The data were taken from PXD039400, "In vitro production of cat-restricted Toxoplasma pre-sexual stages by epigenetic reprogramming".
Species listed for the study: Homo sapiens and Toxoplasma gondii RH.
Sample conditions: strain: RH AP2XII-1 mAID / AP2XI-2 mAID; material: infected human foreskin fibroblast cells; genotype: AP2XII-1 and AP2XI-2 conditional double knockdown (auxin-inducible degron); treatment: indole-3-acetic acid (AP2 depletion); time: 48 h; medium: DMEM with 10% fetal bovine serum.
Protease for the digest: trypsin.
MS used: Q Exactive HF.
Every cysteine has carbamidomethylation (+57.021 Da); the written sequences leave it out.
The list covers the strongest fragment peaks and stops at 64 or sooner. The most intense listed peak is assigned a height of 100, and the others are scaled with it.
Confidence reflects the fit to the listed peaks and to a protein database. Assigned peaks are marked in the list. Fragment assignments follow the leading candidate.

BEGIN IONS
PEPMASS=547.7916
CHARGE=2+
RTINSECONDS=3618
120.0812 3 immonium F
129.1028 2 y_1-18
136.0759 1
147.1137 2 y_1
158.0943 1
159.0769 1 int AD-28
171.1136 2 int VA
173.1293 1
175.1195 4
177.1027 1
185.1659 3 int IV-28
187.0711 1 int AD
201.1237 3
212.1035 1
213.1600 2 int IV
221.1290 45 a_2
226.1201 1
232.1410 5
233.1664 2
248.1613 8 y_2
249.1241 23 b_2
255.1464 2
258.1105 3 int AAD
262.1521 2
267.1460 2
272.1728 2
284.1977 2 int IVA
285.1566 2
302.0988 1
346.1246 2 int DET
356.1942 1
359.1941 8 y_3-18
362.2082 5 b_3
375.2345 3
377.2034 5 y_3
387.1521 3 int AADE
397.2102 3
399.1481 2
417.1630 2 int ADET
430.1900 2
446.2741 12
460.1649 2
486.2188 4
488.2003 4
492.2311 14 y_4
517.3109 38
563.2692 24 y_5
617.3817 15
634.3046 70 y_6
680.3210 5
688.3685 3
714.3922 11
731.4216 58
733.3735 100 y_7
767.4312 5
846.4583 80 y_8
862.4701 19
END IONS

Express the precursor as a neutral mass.
From (m/z − 1.00728) × 2 we get 1093.569 Da.

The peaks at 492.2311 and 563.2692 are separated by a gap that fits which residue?
The match is alanine (A): gap 71.0381, residue mass 71.0371.

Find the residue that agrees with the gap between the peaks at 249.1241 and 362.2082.
The two peaks differ by 113.0841; this matches leucine or isoleucine (L/I), residue mass 113.0841.

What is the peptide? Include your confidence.
TFIVAADETK (confident)

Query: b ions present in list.
b2 and b3.

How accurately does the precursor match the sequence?
By calculation the m/z is 547.7900, which means an error of +2.8 ppm.